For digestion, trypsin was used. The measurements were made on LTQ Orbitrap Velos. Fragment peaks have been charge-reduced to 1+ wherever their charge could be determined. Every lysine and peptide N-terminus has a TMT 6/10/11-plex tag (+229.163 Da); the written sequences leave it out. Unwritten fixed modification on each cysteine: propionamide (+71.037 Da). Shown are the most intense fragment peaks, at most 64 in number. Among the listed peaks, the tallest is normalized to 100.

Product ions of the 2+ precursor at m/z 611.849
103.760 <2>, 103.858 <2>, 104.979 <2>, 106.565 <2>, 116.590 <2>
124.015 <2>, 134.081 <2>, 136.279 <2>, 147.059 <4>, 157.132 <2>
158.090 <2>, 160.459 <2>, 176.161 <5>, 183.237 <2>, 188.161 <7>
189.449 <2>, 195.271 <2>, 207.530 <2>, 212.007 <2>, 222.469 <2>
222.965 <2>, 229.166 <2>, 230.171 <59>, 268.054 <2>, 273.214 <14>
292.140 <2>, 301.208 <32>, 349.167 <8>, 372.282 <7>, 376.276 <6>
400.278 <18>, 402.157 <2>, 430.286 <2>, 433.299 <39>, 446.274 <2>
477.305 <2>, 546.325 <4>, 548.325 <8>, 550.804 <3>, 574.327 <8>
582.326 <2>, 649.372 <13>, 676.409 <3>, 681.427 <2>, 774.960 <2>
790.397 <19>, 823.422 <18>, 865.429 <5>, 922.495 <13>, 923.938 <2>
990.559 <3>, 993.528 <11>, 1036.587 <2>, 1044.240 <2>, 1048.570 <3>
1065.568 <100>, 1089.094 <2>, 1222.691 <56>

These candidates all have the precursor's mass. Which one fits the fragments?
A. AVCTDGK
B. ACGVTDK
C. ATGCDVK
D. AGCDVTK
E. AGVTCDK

Choose A, AVCTDGK. The b and y ion matches total 10 for A, 3 for B, 3 for C, 3 for D and 3 for E.

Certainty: 99%
Ions assigned:
230.171 tag ion
1222.691 precursor+
433.299 y2+
301.208 b1+
790.397 b5+
823.422 y5+
400.278 b2+
273.214 a1+
649.372 y4+
922.495 y6+
548.325 y3+
574.327 b3+
372.282 a2+
376.276 y1+
546.325 a3+